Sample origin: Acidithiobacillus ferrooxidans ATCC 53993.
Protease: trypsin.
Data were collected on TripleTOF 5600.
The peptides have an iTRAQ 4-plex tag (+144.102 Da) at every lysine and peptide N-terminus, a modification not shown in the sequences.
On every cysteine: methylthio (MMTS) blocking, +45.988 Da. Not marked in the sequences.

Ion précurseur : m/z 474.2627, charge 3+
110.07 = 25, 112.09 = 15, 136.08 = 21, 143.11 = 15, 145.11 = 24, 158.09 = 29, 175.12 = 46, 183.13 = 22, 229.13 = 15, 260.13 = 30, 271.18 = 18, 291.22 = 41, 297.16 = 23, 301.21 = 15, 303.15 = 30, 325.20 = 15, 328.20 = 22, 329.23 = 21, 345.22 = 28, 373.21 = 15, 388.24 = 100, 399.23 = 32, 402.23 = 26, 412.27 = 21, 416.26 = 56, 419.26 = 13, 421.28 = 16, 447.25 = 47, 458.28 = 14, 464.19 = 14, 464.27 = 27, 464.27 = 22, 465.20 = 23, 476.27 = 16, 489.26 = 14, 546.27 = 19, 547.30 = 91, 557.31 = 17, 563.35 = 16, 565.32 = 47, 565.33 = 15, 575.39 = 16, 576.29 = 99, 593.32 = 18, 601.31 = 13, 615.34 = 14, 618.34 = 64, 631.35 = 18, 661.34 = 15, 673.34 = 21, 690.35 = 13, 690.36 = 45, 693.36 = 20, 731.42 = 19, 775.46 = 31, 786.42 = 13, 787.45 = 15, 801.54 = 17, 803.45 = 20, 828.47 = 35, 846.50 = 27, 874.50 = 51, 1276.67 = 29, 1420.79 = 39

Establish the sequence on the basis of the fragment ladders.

The precursor at m/z 474.2627 with charge 3+ has a neutral mass of 1419.766 Da.

y ions, from the C-terminus, starting at water plus a proton (19.018):
y1 175.12: +156.10 = R
y3 345.22: +170.10 = possibly A + V, or G + L/I
y4 416.26: +71.04 = A
y5 547.30: +131.04 = M
y6 618.34: +71.04 = A
y7 731.42: +113.08 = L/I
y8 828.47: +97.05 = P
Last y ion to MH+: 592.30 = unidentified residues

b series, reading in from the N-terminus, initial value a proton (1.007):
b2 464.27: +463.26 = possibly R + Y, after taking off the terminal +144.10
b3 593.32: +129.05 = E
b4 690.36: +97.04 = P
b5 803.45: +113.09 = L/I
b6 874.50: +71.05 = A

Reading, N- to C-terminus: [gap 463.26]EPLAMA[gap 170.10]R (unresolved stretches are given as masses). Read L as L or I.

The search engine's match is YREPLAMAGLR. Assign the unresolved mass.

(+144.10)-YR weighs 463.267, for the gap of 463.26.
GL weighs 170.106, for the gap of 170.10.
Its calculated mass is 1419.778 Da, and the precursor gives 1419.766.

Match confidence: 99%
Fragment annotation: 136.08 = Imm-Y; 158.09 = y1-NH3; 175.12 = y1; 271.18 = y2-NH3; 297.16 = b3^2; 328.20 = y3-NH3; 345.22 = y3; 399.23 = y4-NH3; 402.23 = b5^2; 416.26 = y4; 447.25 = b2-NH3; 464.27 = b2; 547.30 = y5; 557.31 = y10^2; 565.32 = a3; 576.29 = b3-NH3; 593.32 = b3; 601.31 = y6-NH3; 618.34 = y6; 673.34 = b4-NH3; 690.36 = b4; 731.42 = y7; 775.46 = a5; 786.42 = b5-NH3; 803.45 = b5; 828.47 = y8; 846.50 = a6; 874.50 = b6; 1420.79 = prec